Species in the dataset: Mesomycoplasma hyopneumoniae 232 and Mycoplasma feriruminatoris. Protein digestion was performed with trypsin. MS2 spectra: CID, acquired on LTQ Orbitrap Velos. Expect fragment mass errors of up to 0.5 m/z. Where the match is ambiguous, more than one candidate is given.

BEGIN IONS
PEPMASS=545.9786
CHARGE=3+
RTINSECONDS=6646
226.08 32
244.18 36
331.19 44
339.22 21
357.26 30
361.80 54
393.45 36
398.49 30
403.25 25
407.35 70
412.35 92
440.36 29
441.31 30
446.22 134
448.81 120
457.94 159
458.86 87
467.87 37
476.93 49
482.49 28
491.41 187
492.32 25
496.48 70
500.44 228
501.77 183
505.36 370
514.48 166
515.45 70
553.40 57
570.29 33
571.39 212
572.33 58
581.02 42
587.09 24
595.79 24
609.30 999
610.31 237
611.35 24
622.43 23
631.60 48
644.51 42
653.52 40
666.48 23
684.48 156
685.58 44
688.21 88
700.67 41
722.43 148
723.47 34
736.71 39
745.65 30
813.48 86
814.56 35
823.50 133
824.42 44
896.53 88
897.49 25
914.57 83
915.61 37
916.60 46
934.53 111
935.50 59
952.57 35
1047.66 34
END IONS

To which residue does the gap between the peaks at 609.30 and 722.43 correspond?
Observed difference: 113.13. Matching residue: leucine or isoleucine (L/I). Residue mass: 113.08.

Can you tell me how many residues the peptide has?
It contains 14 residues.

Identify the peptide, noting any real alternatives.
DKLTILETLYDLAK, very high

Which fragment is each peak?
609.30 [y5], 505.36 [b9-H2O^2+], 610.31 [y5 M+1], 571.39 [b5], 514.48 [b9^2+], 457.94 [b8^2+], 684.48 [b6], 722.43 [y6], 446.22 [y4], 823.50 [y7], 448.81 [b8-H2O^2+], 934.53 [y8-H2O], 412.35 [y7^2+], 896.53 [b8-H2O], 813.48 [b7], 914.57 [b8], 407.35 [b7^2+], 572.33 [b5 M+1], 553.40 [b5-H2O], 476.93 [y8^2+], 824.42 [y7 M+1], 331.19 [y3], 685.58 [b6 M+1], 653.52 [b11^2+], 915.61 [b8 M+1], 244.18 [b2], 952.57 [y8], 814.56 [b7 M+1], 723.47 [y6 M+1], 357.26 [b3], 440.36 [b4-H2O], 666.48 [b6-H2O], 339.22 [b3-H2O]